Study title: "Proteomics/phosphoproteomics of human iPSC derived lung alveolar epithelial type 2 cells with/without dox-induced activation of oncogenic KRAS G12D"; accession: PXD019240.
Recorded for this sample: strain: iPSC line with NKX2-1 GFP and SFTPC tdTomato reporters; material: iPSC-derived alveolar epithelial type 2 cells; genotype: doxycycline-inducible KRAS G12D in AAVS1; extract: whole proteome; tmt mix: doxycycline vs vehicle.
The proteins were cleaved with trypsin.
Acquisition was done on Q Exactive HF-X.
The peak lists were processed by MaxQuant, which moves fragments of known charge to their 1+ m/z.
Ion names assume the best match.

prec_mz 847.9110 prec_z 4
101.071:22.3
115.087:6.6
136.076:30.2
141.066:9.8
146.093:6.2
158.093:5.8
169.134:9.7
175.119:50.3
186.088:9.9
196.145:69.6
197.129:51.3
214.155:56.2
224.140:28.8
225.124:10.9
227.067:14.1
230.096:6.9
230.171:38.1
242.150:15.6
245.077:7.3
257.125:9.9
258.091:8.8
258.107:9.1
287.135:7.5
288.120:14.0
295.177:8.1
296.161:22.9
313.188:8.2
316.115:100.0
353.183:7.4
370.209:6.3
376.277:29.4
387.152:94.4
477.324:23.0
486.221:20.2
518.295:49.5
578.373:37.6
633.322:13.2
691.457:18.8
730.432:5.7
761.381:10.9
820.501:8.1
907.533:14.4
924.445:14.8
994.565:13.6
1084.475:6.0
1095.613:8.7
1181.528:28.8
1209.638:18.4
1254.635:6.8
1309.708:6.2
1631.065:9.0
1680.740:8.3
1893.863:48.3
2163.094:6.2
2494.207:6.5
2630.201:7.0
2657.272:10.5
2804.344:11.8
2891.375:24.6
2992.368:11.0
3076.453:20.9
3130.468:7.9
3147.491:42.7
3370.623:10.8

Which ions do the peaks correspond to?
[(214.155, "a2"), (175.119, "y1"), (518.295, "y4"), (1893.863, "y15"), (3147.491, "y24"), (230.171, "tag ion"), (136.076, "Imm-Y"), (224.140, "b2-H2O"), (1181.528, "y9"), (2891.375, "y21"), (296.161, "b3-NH3"), (101.071, "a1"), (3076.453, "y23"), (242.150, "b2"), (924.445, "y7"), (633.322, "y5"), (2804.344, "y20"), (761.381, "y6"), (225.124, "b2-NH3"), (2657.272, "y19"), (186.088, "int(GQ)"), (257.125, "int(AGQ)"), (258.091, "int(PC[Carbamidomethyl])"), (1680.740, "y13"), (313.188, "b3"), (295.177, "b3-H2O"), (3130.468, "y24-NH3"), (287.135, "y2-NH3"), (353.183, "b4-NH3"), (230.096, "int(PC[Carbamidomethyl]-CO)"), (2494.207, "y18"), (370.209, "b4"), (1084.475, "y8"), (158.093, "y1-NH3")]

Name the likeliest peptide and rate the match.
QLAGQSFYQK[TMT6plex]DGRPLC[Carbamidomethyl]EPC[Carbamidomethyl]YQDTLER
Estimated confidence: 99%

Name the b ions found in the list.
b2, b3 and b4.

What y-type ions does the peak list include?
y1, y4, y5, y6, y7, y8, y9, y13, y15, y18, y19, y20, y21, y23 and y24.